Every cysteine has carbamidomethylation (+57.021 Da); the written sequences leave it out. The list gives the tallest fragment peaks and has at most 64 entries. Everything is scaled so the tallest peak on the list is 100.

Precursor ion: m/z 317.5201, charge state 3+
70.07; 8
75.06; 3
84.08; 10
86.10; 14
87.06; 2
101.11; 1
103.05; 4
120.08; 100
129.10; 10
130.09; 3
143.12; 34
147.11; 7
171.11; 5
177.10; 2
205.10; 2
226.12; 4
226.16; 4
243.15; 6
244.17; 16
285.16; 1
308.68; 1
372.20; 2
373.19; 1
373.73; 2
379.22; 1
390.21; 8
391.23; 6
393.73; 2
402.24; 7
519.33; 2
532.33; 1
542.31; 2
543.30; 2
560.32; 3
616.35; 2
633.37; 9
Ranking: {"FGINKFPK": 0.99}
Elemental formula: C47H71N11O10 | Calculated monoisotopic mass: 949.5385 Da | Precursor error: -0.1 ppm | Matched intensity: 95% | Bonds covered: 7 of 7 | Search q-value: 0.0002 | From protein: TPR domain protein (PBR_1107, D8E017) | Protein positions: 213-220 | Taxon: Segatella baroniae | Stretches of unproven order: none
Peak labels: 70.07 imm. P; 84.08 imm. K-NH3; 86.10 imm. L/I; 87.06 imm. N; 101.11 imm. K; 120.08 imm. F; 129.10 y1-H2O; 130.09 y1-NH3; 143.12 internal GI-CO; 147.11 y1; 171.11 internal GI; 177.10 a2; 205.10 b2; 226.16 y2-H2O; 243.15 internal NK; 244.17 y2; 285.16 internal GIN; 308.68 y5-NH3(2+); 373.73 y6(2+); 390.21 internal NKF; 391.23 y3; 393.73 y7-NH3(2+); 402.24 y7(2+); 519.33 y4; 532.33 a5; 542.31 b5-H2O; 543.30 b5-NH3; 560.32 b5; 616.35 y5-NH3; 633.37 y5

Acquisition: The sample under study is from Segatella baroniae B14. Experimental condition: strain: B14; material: cells; medium: M2-B. Digestion of the proteins employed trypsin. Tandem mass spectra were obtained on Q Exactive HF by means of HCD fragmentation.